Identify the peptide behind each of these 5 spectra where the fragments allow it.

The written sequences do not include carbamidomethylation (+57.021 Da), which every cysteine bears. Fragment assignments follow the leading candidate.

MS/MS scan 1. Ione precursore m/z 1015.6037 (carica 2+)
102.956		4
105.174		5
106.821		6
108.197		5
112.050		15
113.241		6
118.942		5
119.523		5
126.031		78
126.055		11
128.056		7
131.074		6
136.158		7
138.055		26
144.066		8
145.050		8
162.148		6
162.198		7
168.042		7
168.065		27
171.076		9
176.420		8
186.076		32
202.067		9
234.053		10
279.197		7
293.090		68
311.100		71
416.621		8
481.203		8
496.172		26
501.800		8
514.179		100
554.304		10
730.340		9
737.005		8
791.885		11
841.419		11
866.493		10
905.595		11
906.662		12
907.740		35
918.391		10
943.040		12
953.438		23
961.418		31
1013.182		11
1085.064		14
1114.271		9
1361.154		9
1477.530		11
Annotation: no assignments
Candidate: unassigned

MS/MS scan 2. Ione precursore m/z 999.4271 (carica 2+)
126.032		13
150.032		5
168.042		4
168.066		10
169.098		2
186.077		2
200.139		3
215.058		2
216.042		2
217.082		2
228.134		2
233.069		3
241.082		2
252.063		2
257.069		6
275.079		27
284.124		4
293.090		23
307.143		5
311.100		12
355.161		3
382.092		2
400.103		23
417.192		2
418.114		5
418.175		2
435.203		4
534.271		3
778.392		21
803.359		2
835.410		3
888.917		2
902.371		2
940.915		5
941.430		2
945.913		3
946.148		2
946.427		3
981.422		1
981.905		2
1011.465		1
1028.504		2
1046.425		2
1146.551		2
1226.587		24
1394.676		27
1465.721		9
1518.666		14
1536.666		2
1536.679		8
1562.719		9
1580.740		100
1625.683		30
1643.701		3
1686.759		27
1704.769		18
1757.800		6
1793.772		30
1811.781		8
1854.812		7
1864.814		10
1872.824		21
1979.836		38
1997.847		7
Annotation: no assignments
Candidate: unidentified

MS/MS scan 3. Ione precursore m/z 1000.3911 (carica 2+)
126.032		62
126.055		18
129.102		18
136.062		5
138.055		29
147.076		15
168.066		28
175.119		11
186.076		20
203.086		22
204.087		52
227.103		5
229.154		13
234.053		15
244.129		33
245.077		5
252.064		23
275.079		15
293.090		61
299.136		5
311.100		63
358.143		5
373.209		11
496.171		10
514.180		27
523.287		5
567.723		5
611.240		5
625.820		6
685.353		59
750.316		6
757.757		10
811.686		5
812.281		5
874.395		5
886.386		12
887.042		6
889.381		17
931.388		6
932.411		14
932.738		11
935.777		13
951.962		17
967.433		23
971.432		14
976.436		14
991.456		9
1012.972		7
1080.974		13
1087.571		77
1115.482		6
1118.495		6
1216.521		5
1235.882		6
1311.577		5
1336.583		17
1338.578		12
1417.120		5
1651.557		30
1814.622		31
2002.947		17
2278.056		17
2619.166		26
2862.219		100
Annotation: no assignments
Candidate: no peptide assigned

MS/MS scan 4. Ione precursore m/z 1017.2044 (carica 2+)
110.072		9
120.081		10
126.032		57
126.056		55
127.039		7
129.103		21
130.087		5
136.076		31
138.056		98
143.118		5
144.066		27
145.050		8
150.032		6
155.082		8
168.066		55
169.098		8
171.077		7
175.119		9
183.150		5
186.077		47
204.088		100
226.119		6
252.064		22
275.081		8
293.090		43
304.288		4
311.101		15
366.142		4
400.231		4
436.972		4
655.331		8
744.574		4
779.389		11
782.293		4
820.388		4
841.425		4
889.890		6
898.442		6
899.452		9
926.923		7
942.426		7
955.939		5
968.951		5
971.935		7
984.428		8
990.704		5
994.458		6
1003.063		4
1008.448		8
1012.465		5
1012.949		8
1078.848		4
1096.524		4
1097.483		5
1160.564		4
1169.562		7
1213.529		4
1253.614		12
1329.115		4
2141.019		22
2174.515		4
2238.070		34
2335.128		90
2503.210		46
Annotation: no assignments
Candidate: unassigned

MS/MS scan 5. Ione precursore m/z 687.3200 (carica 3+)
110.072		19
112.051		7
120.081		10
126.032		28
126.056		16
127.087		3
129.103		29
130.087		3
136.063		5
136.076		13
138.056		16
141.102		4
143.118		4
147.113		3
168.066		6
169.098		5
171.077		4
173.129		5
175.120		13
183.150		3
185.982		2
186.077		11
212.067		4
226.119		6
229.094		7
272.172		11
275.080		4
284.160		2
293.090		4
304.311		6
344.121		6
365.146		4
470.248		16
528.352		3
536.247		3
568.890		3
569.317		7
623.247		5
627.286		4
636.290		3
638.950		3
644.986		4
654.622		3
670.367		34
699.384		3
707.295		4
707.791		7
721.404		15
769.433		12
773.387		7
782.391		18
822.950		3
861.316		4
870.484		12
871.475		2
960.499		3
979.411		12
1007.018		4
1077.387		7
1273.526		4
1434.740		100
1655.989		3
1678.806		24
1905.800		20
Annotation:
  175.120 y1
  470.248 y4
  569.317 y5
  670.367 y6
  769.433 y7
  870.484 y8
  536.247 b4
  861.316 b7
  1077.387 b9
  979.411 b9-H3PO4
  110.072 H immonium
  136.076 Y immonium
Candidate: TRYDS[+79.9663]TGSELTVTVSHAR
Match probability: 75%
Also possible: TRYDST[+79.9663]GSELTVTVSHAR [15%]
Positional isomers that this scan does not fully resolve.
Protein match: Rapamycin-insensitive companion of mTOR-like (A0A913YUN4)

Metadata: The sample derives from Exaiptasia diaphana. Urea lysis, FASP trypsin/Lys-C digestion, high pH reversed-phase fractionation, TiO2 phosphopeptide enrichment, nanoLC on C18 with Q Exactive HF (DDA) or Orbitrap Fusion Lumos (DIA). Digested with trypsin. Fragment peaks have been charge-reduced to 1+ wherever their charge could be determined.